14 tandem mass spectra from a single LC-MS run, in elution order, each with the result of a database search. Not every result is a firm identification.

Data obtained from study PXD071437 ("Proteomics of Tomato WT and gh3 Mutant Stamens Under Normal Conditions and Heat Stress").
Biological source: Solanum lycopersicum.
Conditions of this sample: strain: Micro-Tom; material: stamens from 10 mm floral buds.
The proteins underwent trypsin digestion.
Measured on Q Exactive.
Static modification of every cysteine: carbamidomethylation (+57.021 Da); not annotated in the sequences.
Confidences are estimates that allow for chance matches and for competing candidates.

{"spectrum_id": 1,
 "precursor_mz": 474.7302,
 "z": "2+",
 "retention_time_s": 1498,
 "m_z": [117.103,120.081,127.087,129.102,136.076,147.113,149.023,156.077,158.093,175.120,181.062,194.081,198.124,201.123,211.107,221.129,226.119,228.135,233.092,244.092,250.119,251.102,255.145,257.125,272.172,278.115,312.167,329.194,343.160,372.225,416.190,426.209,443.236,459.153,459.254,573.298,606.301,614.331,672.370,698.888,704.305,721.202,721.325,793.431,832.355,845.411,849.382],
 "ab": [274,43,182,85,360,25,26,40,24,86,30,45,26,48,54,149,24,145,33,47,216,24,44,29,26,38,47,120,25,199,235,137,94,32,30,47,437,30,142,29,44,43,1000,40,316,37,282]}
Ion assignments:
175.120  y1 +R
272.172  y2 +P
329.194  y3 +G
443.236  y4 +N
606.301  y5 +Y
721.325  y6 +D
849.382  y7 +Q
228.135  b2 +VQ
343.160  b3 +D
158.093  y1-NH3
255.145  y2-NH3
312.167  y3-NH3
426.209  y4-NH3
704.305  y6-NH3
832.355  y7-NH3
416.190  y7-H2O 2+
211.107  b2-NH3
244.092  QD internal
250.119  YN-CO internal
278.115  YN internal
136.076  imm Y
Assignment: VQDYNGPR
P(correct): 99%
Bond coverage: 7 of 7; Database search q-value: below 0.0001; Protein's organism: Solanum lycopersicum

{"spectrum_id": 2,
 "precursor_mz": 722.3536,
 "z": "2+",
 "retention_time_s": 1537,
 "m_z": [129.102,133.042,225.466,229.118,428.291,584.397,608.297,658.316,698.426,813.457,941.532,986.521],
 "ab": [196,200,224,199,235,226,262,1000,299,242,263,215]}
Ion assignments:
428.291  y4
584.397  y5 +R
698.426  y6 +N
813.457  y7 +D
941.532  y8 +Q
608.297  y10 2+ +CN
229.118  b2 +LD
129.102  y1-H2O
133.042  imm C(cam)
Assignment: LDCNQDNRPLAK
P(correct): 99%
Bond coverage: 6 of 11; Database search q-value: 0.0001; Protein's organism: Solanum lycopersicum

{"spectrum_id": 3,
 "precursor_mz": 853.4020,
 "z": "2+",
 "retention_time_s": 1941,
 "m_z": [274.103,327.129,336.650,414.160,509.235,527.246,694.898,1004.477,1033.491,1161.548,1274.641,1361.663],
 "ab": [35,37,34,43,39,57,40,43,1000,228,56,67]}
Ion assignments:
1033.491  y10
1161.548  y11 +Q
1274.641  y12 +L
1361.663  y13 +S
274.103  b3 +ESG
327.129  b4-H2O
414.160  b5-H2O
527.246  b6-H2O
Assignment: ESGASLQPSNATATSER
P(correct): 90%
Bond coverage: 5 of 16; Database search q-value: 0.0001; Protein's organism: Solanum lycopersicum

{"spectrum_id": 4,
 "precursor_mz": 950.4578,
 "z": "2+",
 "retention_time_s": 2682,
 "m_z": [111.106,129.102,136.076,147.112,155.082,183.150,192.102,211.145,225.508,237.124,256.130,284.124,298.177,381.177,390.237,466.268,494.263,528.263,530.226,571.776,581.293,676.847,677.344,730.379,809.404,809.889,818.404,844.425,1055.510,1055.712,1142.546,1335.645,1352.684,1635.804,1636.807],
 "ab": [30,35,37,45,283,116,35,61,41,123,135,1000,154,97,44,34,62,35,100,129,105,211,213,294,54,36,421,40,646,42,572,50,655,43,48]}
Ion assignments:
147.112  y1 +K
390.237  y4 +GSV
730.379  y7 +PNE
844.425  y8 +N
1055.510  y10 +PN
528.263  y10 2+
1142.546  y11 +S
571.776  y11 2+
1352.684  y13 +PI
676.847  y13 2+
1635.804  y16 +PGE
818.404  y16 2+
129.102  y1-H2O
1335.645  y13-NH3
809.404  y16-H2O 2+
809.889  y16-NH3 2+
530.226  b5-H2O
237.124  a2
155.082  PG internal
183.150  PI-CO internal
211.145  PI internal
256.130  TPG internal
284.124  PGE internal
298.177  PIS internal
381.177  PGEP internal
494.263  PGEPI internal
581.293  PGEPIS internal
136.076  imm Y
677.344  y13 2+ iso1
1636.807  y16 iso1
Assignment: YTPGEPISPNNPNEGSVK
P(correct): 90%
Bond coverage: 8 of 17; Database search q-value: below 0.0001; Protein's organism: Solanum lycopersicum

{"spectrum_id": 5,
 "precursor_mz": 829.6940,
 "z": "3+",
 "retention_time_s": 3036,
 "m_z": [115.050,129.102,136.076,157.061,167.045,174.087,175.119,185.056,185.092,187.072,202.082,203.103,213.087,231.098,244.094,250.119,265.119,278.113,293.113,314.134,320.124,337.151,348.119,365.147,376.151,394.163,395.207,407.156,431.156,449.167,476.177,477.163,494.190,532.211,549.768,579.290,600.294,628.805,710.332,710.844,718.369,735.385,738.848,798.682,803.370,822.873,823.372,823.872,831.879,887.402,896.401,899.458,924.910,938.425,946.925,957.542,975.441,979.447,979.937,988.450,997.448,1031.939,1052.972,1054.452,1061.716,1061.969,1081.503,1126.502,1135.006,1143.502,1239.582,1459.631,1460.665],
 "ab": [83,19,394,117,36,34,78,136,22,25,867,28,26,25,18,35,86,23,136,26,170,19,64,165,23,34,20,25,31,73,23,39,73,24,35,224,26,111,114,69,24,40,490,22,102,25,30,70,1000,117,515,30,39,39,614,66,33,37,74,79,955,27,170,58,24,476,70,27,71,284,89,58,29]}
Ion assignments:
175.119  y1 +R
395.207  y3 +YG
579.290  y5 +PS
735.385  y6 +R
549.768  y9 2+ +SFE
600.294  y10 2+ +T
628.805  y11 2+ +G
710.332  y12 2+ +Y
738.848  y13 2+ +G
803.370  y14 2+ +E
831.879  y15 2+ +G
896.401  y16 2+ +E
946.925  y17 2+ +T
997.448  y18 2+ +T
1061.969  y19 2+ +E
1143.502  y20 2+ +Y
202.082  b2 +SN
365.147  b3 +Y
494.190  b4 +E
718.369  y6-NH3
1081.503  y9-NH3
1239.582  y11-NH3
822.873  y15-H2O 2+
823.372  y15-NH3 2+
887.402  y16-H2O 2+
988.450  y18-H2O 2+
1052.972  y19-H2O 2+
185.056  b2-NH3
348.119  b3-NH3
476.177  b4-H2O
477.163  b4-NH3
174.087  a2
337.151  a3
185.092  PS internal
187.072  EG internal
203.103  TT internal
213.087  ET-H2O internal
231.098  ET internal
244.094  GEG internal
250.119  NY-CO internal
265.119  YE-CO internal
278.113  NY internal
293.113  YE internal
376.151  YET-H2O internal
394.163  YET internal
407.156  NYE internal
136.076  imm Y
Assignment: SNYETTEGEGYGTSFERPSYGR
P(correct): 99%
Bond coverage: 16 of 21; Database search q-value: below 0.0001; Protein's organism: Solanum lycopersicum

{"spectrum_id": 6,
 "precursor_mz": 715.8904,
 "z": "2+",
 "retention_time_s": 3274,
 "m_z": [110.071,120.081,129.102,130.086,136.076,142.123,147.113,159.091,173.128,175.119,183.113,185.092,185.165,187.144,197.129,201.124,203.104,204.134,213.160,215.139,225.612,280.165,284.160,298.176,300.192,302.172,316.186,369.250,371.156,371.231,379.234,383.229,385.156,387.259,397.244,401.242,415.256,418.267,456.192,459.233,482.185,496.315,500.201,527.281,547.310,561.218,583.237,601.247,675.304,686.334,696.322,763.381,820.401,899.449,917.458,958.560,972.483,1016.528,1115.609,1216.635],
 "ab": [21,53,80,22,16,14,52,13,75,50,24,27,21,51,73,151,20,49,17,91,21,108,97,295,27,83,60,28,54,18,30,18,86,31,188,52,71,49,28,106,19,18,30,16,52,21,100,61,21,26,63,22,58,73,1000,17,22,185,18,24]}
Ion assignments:
147.113  y1 +K
204.134  y2 +G
418.267  y4 +TI
547.310  y5 +E
763.381  y7 +TD
820.401  y8 +G
917.458  y9 +P
459.233  y9 2+
1016.528  y10 +V
1216.635  y12 +TV
215.139  b2 +IT
316.186  b3 +T
415.256  b4 +V
129.102  y1-H2O
130.086  y1-NH3
300.192  y3-NH3
401.242  y4-NH3
899.449  y9-H2O
197.129  b2-H2O
298.176  b3-H2O
397.244  b4-H2O
496.315  b5-H2O
187.144  a2
387.259  a4
173.128  TV-CO internal
183.113  TV-H2O internal
185.092  TT-H2O internal
201.124  TV internal
203.104  TT internal
284.160  TTV-H2O internal
302.172  TTV internal
371.156  PGTD internal
500.201  PGTDE internal
601.247  PGTDET internal
Assignment: ITTVVPGTDETIGK
P(correct): 99%
Bond coverage: 10 of 13; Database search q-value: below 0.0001; Protein's organism: Solanum lycopersicum

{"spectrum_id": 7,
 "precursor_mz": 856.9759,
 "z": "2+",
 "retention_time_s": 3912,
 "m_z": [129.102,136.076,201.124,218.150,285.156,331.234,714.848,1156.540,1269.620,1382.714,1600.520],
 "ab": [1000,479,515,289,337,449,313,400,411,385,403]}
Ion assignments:
218.150  y2 +AK
331.234  y3 +I
1156.540  b11
1269.620  b12 +I
1382.714  b13 +L
129.102  y1-H2O
201.124  y2-NH3
Assignment: LGENELKDEGAILIAK
P(correct): 90%
Bond coverage: 4 of 15; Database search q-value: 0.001; Protein's organism: Solanum lycopersicum

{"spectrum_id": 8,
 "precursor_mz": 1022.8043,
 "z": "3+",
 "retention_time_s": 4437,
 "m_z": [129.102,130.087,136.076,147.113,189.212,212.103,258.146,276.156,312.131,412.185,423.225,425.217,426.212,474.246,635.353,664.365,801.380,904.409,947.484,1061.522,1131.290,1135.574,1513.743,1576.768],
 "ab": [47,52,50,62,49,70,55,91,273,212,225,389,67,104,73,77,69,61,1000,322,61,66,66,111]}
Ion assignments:
147.113  y1 +K
276.156  y2 +E
423.225  y3 +F
664.365  y5 +QI
947.484  y8 +PGE
474.246  y8 2+
1061.522  y9 +N
312.131  b3 +SSH
425.217  b4 +L
635.353  b6 +PL
129.102  y1-H2O
130.087  y1-NH3
258.146  y2-H2O
212.103  NP internal
412.185  PGEQ internal
136.076  imm Y
Assignment: SSHLPLTQYDNAM[Oxidation]DTDSLNPGEQIFEK
P(correct): 90%
Bond coverage: 9 of 26; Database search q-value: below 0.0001; Protein's organism: Solanum lycopersicum

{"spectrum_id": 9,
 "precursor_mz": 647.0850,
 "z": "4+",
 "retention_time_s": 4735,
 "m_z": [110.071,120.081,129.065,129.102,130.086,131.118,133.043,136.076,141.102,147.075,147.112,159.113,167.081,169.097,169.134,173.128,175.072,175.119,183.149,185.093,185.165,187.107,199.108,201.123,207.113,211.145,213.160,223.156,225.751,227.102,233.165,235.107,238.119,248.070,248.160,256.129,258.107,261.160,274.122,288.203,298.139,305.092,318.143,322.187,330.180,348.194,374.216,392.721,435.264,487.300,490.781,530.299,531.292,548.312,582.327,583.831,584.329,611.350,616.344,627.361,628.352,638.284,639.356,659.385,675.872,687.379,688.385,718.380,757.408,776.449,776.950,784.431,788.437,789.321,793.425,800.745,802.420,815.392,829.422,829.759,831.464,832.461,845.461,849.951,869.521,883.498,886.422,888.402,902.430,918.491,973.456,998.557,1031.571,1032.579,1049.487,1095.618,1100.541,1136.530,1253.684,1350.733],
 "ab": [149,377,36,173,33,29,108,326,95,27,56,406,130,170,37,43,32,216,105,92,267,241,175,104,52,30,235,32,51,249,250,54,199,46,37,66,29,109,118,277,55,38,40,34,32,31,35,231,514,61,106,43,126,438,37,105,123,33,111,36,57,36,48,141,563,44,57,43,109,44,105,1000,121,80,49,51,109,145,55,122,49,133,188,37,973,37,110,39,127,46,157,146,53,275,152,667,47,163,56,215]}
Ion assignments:
175.119  y1 +R
288.203  y2 +L
531.292  y4 +NE
659.385  y5 +K
869.521  y7 +PL
435.264  y7 2+
998.557  y8 +E
1095.618  y9 +P
548.312  y9 2+
583.831  y10 2+ +A
1253.684  y11 +S
1350.733  y12 +P
675.872  y12 2+
757.408  y13 2+ +Y
829.422  y22 3+
187.107  b2 +VS
888.402  b8
490.781  y8-H2O 2+
169.097  b2-H2O
256.129  b3-H2O
159.113  a2
147.075  SS-CO internal
167.081  PS-H2O internal
175.072  SS internal
183.149  PL-CO internal
185.093  PS internal
199.108  PE-CO internal
207.113  AY-CO internal
211.145  PL internal
227.102  PE internal
233.165  LF-CO internal
235.107  AY internal
248.070  SC internal
261.160  LF internal
298.139  APE internal
305.092  SCG internal
322.187  HIA internal
348.194  IAY internal
582.327  PLKNE internal
110.071  imm H
120.081  imm F
133.043  imm C(cam)
136.076  imm Y
584.329  y10 2+ iso1
829.759  y22 3+ iso1
Assignment: VSSCGLFHIAYPSAPEPLKNELR
P(correct): 99%
Bond coverage: 14 of 22; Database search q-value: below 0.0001; Protein's organism: Solanum lycopersicum

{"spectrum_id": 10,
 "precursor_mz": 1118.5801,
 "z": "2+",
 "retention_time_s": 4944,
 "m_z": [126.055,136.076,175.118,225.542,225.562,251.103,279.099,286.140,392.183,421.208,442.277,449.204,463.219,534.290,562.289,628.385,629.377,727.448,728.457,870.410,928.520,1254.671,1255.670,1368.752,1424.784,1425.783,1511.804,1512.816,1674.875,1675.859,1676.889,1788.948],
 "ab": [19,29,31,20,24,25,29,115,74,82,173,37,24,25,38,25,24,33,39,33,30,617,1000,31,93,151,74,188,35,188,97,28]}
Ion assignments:
175.118  y1 +R
442.277  y4 +PVA
628.385  y6 +SV
727.448  y7 +V
1254.671  y12
1424.784  y14 +GI
1511.804  y15 +S
1674.875  y16 +Y
286.140  b3 +AVD
449.204  b4 +Y
562.289  b5 +L
421.208  a4
534.290  a5
392.183  DYL internal
136.076  imm Y
1425.783  y14 iso1
Assignment: AVDYLYSGIPETAEVSVPVAR
P(correct): 99%
Bond coverage: 10 of 20; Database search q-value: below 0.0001; Protein's organism: Solanum lycopersicum

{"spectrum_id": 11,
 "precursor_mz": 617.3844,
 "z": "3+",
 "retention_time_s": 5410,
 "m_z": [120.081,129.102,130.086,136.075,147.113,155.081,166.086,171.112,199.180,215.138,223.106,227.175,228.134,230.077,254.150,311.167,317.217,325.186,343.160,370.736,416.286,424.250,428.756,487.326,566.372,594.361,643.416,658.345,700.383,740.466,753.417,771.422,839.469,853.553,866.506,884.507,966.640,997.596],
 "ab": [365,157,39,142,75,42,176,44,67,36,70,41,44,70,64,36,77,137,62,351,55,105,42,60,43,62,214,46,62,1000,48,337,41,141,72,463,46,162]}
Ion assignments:
147.113  y1 +K
317.217  y3 +GL
416.286  y4 +V
487.326  y5 +A
643.416  y7 +GV
740.466  y8 +P
370.736  y8 2+
853.553  y9 +L
966.640  y10 +I
658.345  b6
771.422  b7 +L
884.507  b8 +I
997.596  b9 +I
129.102  y1-H2O
130.086  y1-NH3
424.250  b4-H2O
753.417  b7-H2O
866.506  b8-H2O
155.081  PG internal
171.112  VA internal
199.180  LI-CO internal
227.175  LI internal
228.134  GVA internal
254.150  PGV internal
325.186  PGVA internal
Assignment: LAKEESLIILPGVAVGLK
P(correct): 99%
Bond coverage: 10 of 17; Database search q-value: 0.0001; Protein's organism: Solanum lycopersicum

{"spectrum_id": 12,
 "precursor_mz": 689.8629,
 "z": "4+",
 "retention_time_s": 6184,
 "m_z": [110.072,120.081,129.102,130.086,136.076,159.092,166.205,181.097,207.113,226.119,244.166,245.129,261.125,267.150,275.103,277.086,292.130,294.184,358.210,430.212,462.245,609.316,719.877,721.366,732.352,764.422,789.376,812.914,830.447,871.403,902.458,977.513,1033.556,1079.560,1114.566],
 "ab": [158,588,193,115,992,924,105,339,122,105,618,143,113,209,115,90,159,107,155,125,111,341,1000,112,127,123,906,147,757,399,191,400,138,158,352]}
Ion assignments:
244.166  y2 +PK
358.210  y3 +N
830.447  y7
977.513  y8 +F
1114.566  y9 +H
719.877  y13 2+
812.914  y14 2+ +W
292.130  b2 +YQ
721.366  b6
1033.556  b9 +LAQ
129.102  y1-H2O
130.086  y1-NH3
275.103  b2-NH3
226.119  PGA internal
245.129  PF internal
462.245  PGAVH internal
609.316  PGAVHF internal
110.072  imm H
120.081  imm F
136.076  imm Y
159.092  imm W
Assignment: YQGKPFLAQVWPGAVHFPDFLNPK
P(correct): 90%
Bond coverage: 10 of 23; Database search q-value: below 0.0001; Protein's organism: Solanum lycopersicum

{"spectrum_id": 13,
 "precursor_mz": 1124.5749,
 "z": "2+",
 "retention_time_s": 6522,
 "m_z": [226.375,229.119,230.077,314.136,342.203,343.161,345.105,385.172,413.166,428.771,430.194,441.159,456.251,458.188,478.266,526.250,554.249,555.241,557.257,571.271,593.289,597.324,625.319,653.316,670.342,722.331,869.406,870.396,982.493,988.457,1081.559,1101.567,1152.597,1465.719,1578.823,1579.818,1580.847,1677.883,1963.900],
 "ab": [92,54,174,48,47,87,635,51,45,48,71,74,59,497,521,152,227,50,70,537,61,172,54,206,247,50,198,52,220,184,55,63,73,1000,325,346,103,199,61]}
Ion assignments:
478.266  y4
593.289  y5 +D
722.331  y6 +E
869.406  y7 +F
982.493  y8 +L
1081.559  y9 +V
1152.597  y10 +A
1465.719  y13 +PTD
1578.823  y14 +L
1677.883  y15 +V
230.077  b2 +DN
345.105  b3 +D
458.188  b4 +L
571.271  b5 +L
670.342  b6 +V
441.159  b4-NH3
554.249  b5-NH3
653.316  b6-NH3
430.194  a4
229.119  DL internal
314.136  PTD internal
342.203  DLL internal
343.161  NDL internal
385.172  PTDA internal
597.324  PTDAVL internal
1579.818  y14 iso1
Assignment: DNDLLVLPTDAVLFEDPSFK
P(correct): 98%
Bond coverage: 13 of 19; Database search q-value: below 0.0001

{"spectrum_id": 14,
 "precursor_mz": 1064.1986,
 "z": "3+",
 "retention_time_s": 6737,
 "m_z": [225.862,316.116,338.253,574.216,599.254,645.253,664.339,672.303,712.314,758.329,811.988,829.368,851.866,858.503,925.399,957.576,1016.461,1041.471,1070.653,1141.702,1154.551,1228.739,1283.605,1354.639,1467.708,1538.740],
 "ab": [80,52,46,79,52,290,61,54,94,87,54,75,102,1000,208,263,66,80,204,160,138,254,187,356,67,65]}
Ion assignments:
858.503  y8
957.576  y9 +V
1070.653  y10 +L
1141.702  y11 +A
1228.739  y12 +S
672.303  b14 2+
925.399  b18 2+
1016.461  b20-H2O 2+
Assignment: FPGGGTMFPHGADAYIDDISALVPLTTGTIR
P(correct): 60%
Probably co-isolated: QAFDEAIAELDTLGEESYK (2+), giving y6 712.314, y9 1041.471, y11 1283.605, y12 1354.639